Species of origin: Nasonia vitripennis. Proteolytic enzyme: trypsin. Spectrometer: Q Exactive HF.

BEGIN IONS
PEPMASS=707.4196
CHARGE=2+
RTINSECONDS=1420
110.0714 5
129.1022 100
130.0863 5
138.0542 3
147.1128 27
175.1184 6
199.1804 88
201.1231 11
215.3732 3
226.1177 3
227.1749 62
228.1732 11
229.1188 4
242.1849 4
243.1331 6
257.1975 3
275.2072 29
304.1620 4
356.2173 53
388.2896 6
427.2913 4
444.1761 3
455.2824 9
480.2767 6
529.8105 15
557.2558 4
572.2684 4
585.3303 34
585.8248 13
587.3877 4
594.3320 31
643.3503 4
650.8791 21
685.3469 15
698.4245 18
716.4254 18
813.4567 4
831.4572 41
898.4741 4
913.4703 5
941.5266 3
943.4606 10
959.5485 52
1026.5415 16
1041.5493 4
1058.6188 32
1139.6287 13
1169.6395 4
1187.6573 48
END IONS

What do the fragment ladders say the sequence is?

The neutral mass of the precursor (m/z 707.4196, 2+) is 1412.825 Da.

In the y series, reading runs from the C-terminus and begins at water plus a proton (19.018):
y1 147.1128: +128.0950 = K
y2 275.2072: +128.0944 = K
y3 388.2896: +113.0824 = L/I
y5 587.3877: +199.0981 = a gap (could be A + Q, in either order)
y6 716.4254: +129.0377 = E
y7 831.4572: +115.0318 = D
y8 959.5485: +128.0913 = K
y9 1058.6188: +99.0703 = V
y10 1187.6573: +129.0385 = E
Gap from the last y ion to MH+: 226.17 = maybe L/I + L/I

In the b series, reading runs from the N-terminus and begins at a proton (1.007):
b2 227.1749: +226.1676 = maybe L/I + L/I
b3 356.2173: +129.0424 = E
b4 455.2824: +99.0651 = V
b 898.4741: +443.1917 = unidentified residues
b 1026.5415: +128.0674 = Q
b 1139.6287: +113.0872 = L/I
Going from the last b ion to the whole peptide (MH+ minus water): 256.19 = maybe K + K

The complement of y 587.3877 lies 71.02 from b 898.4741: A

These steps get as far as [226.1676 Da]EVKDEAQLKK, leaving the gaps open. L stands for leucine or isoleucine, which have the same mass.

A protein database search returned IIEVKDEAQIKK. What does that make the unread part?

226.1676 = II (calculated 226.168)
The peptide's calculated mass is 1412.824 Da.

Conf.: 99%
Assignments: 129.10 y1-H2O; 130.09 y1-NH3; 147.11 y1; 199.18 a2; 201.12 internal-EV-CO; 227.17 b2; 229.12 internal-EV; 242.18 internal-IK; 243.13 internal-IE; 257.20 y2-H2O; 275.21 y2; 356.22 b3; 388.29 y3; 427.29 a4; 455.28 b4; 480.28 y8++; 529.81 y9++; 585.33 y10-H2O++; 585.82 y10-NH3++; 587.39 y5; 594.33 y10++; 650.88 y11++; 716.43 y6; 831.46 y7; 898.47 b8; 941.53 y8-H2O; 959.55 y8; 1026.54 b9; 1058.62 y9; 1139.63 b10; 1169.64 y10-H2O; 1187.66 y10